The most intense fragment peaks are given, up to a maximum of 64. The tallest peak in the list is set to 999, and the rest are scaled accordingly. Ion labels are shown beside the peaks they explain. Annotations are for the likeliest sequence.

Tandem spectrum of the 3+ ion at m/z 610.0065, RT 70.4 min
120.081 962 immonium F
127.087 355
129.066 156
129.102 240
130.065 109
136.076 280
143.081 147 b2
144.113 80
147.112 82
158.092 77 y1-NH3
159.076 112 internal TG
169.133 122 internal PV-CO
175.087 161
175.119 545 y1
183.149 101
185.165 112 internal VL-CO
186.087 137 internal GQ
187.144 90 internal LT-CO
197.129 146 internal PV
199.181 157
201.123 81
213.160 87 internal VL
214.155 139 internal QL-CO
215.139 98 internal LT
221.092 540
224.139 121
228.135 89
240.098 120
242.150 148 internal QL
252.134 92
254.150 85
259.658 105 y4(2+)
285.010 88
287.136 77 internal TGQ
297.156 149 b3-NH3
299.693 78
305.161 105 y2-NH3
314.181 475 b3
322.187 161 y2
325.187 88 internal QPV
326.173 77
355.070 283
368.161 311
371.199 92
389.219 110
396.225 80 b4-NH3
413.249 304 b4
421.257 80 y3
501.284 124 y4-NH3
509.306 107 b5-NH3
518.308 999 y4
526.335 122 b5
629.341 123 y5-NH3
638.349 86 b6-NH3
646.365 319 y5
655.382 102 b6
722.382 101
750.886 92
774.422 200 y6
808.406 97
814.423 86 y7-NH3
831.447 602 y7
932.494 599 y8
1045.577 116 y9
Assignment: AAK(carb)VLEQLTGQQPVFR, 65% or (carb)-AAKVLEQLTGQQPVFR, 25%
The fragments leave the site open.
Protein match: 60S ribosomal protein L11 (PTSG_03438, F2U572) | Organism: Salpingoeca rosetta | Neutral mass: 1826.998 Da

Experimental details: Proteolysis: trypsin.